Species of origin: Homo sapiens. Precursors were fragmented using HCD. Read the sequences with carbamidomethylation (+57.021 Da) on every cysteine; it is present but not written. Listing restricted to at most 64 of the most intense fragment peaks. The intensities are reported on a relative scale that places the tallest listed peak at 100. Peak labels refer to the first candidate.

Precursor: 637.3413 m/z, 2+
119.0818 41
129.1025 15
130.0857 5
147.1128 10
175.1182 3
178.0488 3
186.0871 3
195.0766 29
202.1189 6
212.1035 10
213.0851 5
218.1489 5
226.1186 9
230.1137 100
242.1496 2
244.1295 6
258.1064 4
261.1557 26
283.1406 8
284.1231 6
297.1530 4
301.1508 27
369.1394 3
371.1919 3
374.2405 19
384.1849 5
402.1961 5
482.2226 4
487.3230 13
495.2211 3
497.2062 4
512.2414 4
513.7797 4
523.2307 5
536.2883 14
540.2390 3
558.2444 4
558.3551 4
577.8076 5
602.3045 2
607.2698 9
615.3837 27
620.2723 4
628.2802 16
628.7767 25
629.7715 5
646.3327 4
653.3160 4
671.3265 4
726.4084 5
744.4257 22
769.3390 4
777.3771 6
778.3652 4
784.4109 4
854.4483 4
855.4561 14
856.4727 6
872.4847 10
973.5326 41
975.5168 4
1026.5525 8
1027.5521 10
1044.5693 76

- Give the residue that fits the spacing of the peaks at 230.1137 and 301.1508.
  Observed 71.0371, residue mass 71.0371, matched to alanine (A).

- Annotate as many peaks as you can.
  y1 +K = 147.11; y2 +N = 261.16; y3 +L = 374.24; y4 +L = 487.32; y6 +GA = 615.38; y7 +E = 744.43; y8 +Q = 872.48; y9 +T = 973.53; y10 +A = 1044.57; b2 +TQ = 230.11; b3 +A = 301.15; b4 +T = 402.20; y1-H2O = 129.10; y1-NH3 = 130.09; y2-NH3 = 244.13; y7-H2O = 726.41; y8-NH3 = 855.46; y10-H2O = 1026.55; y10-NH3 = 1027.55; y10-H2O++ = 513.78; y11-H2O++ = 577.81; b2-H2O = 212.10; b2-NH3 = 213.09; b3-H2O = 283.14; b3-NH3 = 284.12; b4-H2O = 384.18; b5-H2O = 512.24; a2 = 202.12; int(GAL) = 242.15; int(QE) = 258.11; int(EGAL) = 371.19

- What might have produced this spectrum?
  TQATQEGALLNK, confident

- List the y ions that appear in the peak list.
  y1, y2, y3, y4, y6, y7, y8, y9 and y10.

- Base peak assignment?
  m/z 230.1137 corresponds to b2, i.e. the first 2 residues (TQ), charge 1+.

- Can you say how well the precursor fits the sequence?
  Computed m/z 637.3410, giving +0.5 ppm error.

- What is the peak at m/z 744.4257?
  The ion at m/z 744.4257 is y7, corresponding to the last 7 residues (EGALLNK), charge 1+.